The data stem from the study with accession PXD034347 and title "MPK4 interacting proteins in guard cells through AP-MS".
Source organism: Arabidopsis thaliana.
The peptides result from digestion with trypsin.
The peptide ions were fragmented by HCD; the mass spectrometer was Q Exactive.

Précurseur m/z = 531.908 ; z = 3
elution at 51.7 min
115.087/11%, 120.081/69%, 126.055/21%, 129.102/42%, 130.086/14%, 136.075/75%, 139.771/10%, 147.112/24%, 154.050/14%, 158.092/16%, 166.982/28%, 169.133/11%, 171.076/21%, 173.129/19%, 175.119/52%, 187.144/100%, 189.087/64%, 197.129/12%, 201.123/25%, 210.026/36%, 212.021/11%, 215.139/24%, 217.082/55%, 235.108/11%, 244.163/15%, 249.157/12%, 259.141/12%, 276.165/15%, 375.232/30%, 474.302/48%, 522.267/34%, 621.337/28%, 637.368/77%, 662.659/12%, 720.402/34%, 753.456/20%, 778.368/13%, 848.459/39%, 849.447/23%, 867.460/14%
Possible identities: {"SETDFM(+15.99)TEYVVTR": 0.99}
PTMs: oxidation on M6; Molecular formula: C68H104N16O26S; Calculated monoisotopic mass: 1592.7028 Da; Intensity explained: 50%; Cleavages seen: 7 of 12; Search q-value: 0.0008; Residues the ladder does not order: S1-E2, T3-M6, T7-E8
Peak assignments:
m/z 637.37: y5
m/z 136.08: imm Y
m/z 120.08: imm F
m/z 189.09: a2
m/z 217.08: b2
m/z 175.12: y1
m/z 474.30: y4
m/z 375.23: y3
m/z 201.12: internal VT
m/z 849.45: y7-18
m/z 173.13: internal VT-28
m/z 158.09: y1-17
m/z 276.17: y2
m/z 867.46: y7
m/z 259.14: y2-17